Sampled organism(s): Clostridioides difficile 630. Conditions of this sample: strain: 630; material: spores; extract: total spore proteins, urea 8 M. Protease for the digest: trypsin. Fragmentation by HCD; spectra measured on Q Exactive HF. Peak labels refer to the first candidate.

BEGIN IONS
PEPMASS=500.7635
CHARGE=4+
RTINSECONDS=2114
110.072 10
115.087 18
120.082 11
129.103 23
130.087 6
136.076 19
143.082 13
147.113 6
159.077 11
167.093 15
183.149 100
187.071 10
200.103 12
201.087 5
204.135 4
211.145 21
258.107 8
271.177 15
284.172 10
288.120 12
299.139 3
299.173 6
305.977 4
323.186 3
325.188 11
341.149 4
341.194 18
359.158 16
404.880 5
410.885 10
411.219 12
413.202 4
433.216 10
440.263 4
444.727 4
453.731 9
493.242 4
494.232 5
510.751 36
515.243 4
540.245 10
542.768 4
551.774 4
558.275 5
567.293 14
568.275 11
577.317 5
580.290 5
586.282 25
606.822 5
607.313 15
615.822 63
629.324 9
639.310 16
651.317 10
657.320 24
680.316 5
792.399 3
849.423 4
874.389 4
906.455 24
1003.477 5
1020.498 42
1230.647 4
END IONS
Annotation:
y1 147.11
y2 341.19
y3 440.26
y4 577.32
y7 849.42
y8 906.46
y8^2+ 453.73
y9 1020.50
y9^2+ 510.75
y10^2+ 567.29
y11 1230.65
y11^2+ 615.82
y11^3+ 410.89
b2 143.08
b3 200.10
b4 299.17
b7 586.28
b8 657.32
y1-18 129.10
y1-17 130.09
y2-18 323.19
y8-18^2+ 444.73
y9-17 1003.48
y11-18^2+ 606.82
y11-17^2+ 607.31
b7-18 568.28
b8-18 639.31
a2 115.09
a4 271.18
a8 629.32
int. TG 159.08
int. IP-28 183.15
int. GE 187.07
int. EA 201.09
int. IP 211.15
int. GEA 258.11
int. TGE 288.12
int. PIN 325.19
int. TGEA 359.16
Imm-H 110.07
y11^3+ isotope 411.22
Candidates:
* AAGVTGEAIPINGGTNHVH(cam)K, 0.75